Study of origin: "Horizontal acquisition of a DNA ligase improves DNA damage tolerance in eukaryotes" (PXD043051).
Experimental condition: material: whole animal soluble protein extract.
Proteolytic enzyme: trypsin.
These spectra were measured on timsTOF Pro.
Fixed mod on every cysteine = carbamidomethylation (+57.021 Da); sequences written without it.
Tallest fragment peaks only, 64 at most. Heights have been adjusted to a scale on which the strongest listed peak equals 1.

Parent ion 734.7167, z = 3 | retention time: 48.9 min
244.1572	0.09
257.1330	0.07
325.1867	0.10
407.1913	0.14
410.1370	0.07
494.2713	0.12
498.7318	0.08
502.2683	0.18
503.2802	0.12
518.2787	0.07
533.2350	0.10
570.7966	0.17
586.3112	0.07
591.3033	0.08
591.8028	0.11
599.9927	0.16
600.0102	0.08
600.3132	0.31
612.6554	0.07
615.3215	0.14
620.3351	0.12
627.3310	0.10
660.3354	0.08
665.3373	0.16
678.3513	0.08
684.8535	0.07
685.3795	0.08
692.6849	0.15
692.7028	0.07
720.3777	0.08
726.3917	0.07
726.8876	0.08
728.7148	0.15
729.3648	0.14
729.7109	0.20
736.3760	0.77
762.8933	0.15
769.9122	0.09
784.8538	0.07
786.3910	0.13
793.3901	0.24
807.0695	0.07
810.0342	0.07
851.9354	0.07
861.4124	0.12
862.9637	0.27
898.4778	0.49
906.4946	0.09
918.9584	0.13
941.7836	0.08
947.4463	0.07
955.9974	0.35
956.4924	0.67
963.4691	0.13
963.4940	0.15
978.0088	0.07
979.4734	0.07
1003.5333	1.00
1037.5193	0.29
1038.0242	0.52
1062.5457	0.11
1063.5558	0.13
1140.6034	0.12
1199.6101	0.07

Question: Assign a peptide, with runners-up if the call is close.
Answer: KYN[Deamidated]ATVGVEVHPLQFQTNR, secure

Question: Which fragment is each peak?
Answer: y8 (1003.5333), y17^2+ iso1 (956.4924), y18^2+ iso1 (1038.0242), y16^2+ (898.4778), y17^2+ (955.9974), b11^2+ (600.3132), y18^2+ (1037.5193), y15^2+ (862.9637), y6 (793.3901), y8^2+ (502.2683), y9^2+ (570.7966), y5 (665.3373), p-H2O^3+ (728.7148), y13^2+ (762.8933), b3 (407.1913), b9 (963.4691), b10 iso1 (1063.5558), y10^2+ (620.3351), y9 (1140.6034), b10 (1062.5457), b11-NH3^2+ (591.8028), y7 (906.4946), b6-H2O (660.3354), b11-H2O^2+ (591.3033), b6 (678.3513), y11^2+ (684.8535), b11 (1199.6101)